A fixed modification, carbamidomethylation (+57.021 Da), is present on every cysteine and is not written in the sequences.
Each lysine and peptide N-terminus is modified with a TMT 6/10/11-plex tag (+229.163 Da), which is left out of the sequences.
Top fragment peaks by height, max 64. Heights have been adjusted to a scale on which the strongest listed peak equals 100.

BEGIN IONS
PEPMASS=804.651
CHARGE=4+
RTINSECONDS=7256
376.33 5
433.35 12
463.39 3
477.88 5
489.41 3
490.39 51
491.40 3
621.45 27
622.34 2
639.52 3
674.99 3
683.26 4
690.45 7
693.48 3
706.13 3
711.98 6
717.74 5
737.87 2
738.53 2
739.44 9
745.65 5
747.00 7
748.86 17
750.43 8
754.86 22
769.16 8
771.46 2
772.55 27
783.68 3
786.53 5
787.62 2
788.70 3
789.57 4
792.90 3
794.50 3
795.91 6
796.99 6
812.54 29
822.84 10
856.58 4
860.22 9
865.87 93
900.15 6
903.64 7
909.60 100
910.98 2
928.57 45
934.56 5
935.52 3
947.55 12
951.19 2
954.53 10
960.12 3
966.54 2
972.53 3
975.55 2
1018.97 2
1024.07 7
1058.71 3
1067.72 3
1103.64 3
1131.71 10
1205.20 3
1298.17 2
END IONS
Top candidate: SNQLFN(deam)GHGGHIMPPTQSQFGEMGGK (0.80) or SN(deam)QLFNGHGGHIMPPTQSQFGEMGGK (0.10)
The fragments leave the site open.
Source protein: Eukaryotic translation initiation factor 4 gamma 2 (EIF4G2, P78344)
Organism: Homo sapiens
Neutral mass: 3214.575 Da
Assigned peaks for the first candidate:
- 376.33: y1
- 433.35: y2
- 490.39: y3
- 491.40: y3 13C
- 621.45: y4
- 622.34: y4 13C
- 748.86: y12++ or b19-H2O+++
- 750.43: y5
- 754.86: b19+++
- 812.54: b13++
- 822.84: b21+++
- 865.87: b22+++
- 909.60: b15++
- 928.57: b24+++
- 934.56: b6
- 935.52: b6 13C
- 947.55: b25+++
- 954.53: y7
- 960.12: b16++
- 1024.07: b17++
- 1067.72: b18++
- 1131.71: b19++
- 1205.20: b20++
- 1298.17: b22++

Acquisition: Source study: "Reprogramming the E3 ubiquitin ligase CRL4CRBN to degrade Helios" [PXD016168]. Species: Homo sapiens. The sample: run type: fraction series; strain: Jurkat; material: cells; health: T-cell acute lymphoblastic leukemia cell line; time: 4 hours; tmt channels: vehicle (DMSO) x3, ALV1 1 µM, ALV2 1 µM; fraction: 13. The digesting enzyme was trypsin. Setup: Orbitrap Fusion Lumos, CID. The fragment scans are low resolution (about ±0.5 m/z).